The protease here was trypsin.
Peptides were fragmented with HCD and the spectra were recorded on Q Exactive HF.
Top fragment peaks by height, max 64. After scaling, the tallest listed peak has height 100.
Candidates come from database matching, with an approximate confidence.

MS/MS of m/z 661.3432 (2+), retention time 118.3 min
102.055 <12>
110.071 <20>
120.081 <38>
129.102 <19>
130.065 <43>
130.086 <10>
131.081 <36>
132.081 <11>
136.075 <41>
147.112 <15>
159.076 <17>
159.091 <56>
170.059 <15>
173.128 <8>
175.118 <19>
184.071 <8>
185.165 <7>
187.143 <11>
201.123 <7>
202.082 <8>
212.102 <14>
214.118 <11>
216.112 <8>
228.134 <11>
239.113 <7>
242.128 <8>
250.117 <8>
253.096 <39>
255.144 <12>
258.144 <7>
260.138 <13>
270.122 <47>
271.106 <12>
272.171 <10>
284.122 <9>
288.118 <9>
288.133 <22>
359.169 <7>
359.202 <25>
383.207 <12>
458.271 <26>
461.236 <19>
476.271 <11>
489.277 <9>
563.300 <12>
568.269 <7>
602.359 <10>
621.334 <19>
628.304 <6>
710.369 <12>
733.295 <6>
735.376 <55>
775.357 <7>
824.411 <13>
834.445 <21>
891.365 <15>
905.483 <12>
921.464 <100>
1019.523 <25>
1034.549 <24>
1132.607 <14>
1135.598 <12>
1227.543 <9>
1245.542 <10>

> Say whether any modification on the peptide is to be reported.
No modifications to list.

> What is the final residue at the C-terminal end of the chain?
K (lysine).

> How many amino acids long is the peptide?
Residue count: 11.

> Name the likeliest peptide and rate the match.
WTLPNFSSLEK
Match confidence: 0.99
Next best: -

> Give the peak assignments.
102.055	immonium E
120.081	immonium F
129.102	y1-H2O
130.086	y1-NH3
147.112	y1
159.091	immonium W
258.144	y2-H2O
260.138	a2
270.122	b2-H2O
288.133	b2
359.169	internal PNF
383.207	b3-H2O
461.236	y8 2+
476.271	y4
563.300	y5
710.369	y6
824.411	y7
921.464	y8
1034.549	y9
1135.598	y10

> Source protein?
MATH domain-containing protein (AXX17_At3g30800, A0A178VE46, Arabidopsis thaliana), residues 241 to 251; the same sequence is also encoded elsewhere (other genes: 4).

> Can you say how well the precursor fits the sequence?
The expected m/z is 661.3430, making the error +0.3 ppm.

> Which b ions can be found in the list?
b2.